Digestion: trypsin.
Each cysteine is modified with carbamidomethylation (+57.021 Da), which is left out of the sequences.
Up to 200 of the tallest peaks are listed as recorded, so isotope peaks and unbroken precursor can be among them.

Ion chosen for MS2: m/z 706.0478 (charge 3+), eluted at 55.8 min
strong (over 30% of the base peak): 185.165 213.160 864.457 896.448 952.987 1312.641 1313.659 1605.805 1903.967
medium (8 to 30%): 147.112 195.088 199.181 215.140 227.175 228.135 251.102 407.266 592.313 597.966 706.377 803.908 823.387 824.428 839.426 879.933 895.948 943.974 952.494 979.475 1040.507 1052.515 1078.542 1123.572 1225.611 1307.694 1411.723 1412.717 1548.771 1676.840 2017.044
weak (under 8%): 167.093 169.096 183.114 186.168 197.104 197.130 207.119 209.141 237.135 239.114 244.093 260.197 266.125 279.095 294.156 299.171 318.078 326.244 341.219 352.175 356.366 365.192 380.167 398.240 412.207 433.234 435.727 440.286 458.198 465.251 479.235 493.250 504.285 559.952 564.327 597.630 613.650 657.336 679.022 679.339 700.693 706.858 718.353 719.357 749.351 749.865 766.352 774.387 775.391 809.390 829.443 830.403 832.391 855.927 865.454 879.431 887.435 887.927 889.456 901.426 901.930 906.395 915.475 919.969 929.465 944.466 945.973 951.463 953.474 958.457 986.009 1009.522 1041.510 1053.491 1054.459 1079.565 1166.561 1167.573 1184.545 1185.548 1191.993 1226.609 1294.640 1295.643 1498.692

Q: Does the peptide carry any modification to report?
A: None.

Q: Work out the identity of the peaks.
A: 147.112 is y1, 260.197 is y2, 407.266 is y3, 864.457 is y7, 979.475 is y8, 1078.542 is y9, 1225.611 is y10, 1312.641 is y11, 1411.723 is y12, 1548.771 is y13, 1605.805 is y14, 1676.840 is y15, 895.948 is y16^2, 597.630 is y16^3, 1903.967 is y17, 952.494 is y17^2, 2017.044 is y18, 213.160 is b2, 326.244 is b3, 440.286 is b4, 504.285 is y4-H2O, 1294.640 is y11-H2O, 830.403 is y15-NH3^2, 887.435 is y16-NH3^2, 943.974 is y17-NH3^2, 919.969 is b17-H2O^2, 185.165 is a2, 167.093 is GH-CO internal, 195.088 is GH internal, 199.181 is IL-CO internal, 209.141 is HV-CO internal, 227.175 is IL internal, 228.135 is LN internal, 237.135 is HV internal, 266.125 is AGH internal, 294.156 is GHV internal, 299.171 is LNA internal, 341.219 is ILN internal, 365.192 is AGHV internal, 380.167 is NAGH internal, 458.198 is DGRE internal, 186.168 is a2 M+1, 865.454 is y7 M+1, 1226.609 is y10 M+1, 1295.643 is y11-H2O M+1, 1412.717 is y12 M+1

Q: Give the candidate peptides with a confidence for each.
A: VILNAGHVSFVDGREDFLK - firm